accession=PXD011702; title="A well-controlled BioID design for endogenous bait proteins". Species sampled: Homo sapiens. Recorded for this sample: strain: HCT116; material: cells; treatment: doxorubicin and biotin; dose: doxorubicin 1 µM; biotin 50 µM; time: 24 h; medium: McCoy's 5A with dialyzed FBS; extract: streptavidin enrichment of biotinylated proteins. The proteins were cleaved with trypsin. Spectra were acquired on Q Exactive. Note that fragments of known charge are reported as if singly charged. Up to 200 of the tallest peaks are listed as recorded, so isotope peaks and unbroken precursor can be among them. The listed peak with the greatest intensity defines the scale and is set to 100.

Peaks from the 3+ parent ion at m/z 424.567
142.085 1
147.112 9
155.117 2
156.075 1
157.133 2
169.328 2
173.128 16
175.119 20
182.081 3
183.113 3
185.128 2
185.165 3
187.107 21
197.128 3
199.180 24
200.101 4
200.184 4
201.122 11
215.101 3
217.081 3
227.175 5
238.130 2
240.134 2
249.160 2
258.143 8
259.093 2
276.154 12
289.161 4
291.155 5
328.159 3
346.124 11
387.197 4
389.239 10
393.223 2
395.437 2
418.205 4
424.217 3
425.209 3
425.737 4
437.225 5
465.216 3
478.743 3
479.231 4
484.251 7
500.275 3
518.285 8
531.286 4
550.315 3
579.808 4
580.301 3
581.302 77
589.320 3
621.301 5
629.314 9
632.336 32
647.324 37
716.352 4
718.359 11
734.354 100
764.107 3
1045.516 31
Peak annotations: 175.119 is y1, 199.180 is a2, 200.184 is a2 13C, 227.175 is b2, 291.155 is y5²⁺, 328.159 is internal AQQ, 387.197 is y3, 465.216 is internal AQQH, 479.231 is y8-NH3²⁺, 484.251 is y4, 579.808 is y10²⁺, 581.302 is y5, 718.359 is y6, 1045.516 is y9
Candidate: LLAQQHPPPDR
Posterior probability: 99%
PTMs: none; Formula: C56H90N18O16; Share of listed intensity explained: 35%; Protein match: Protein PRRC2C (PRRC2C, Q9Y520); Position in protein: 412-422; Organism: Homo sapiens; Neutral mass: 1270.679 Da; Order not fixed by the main ion series: A3-Q5, P9-D10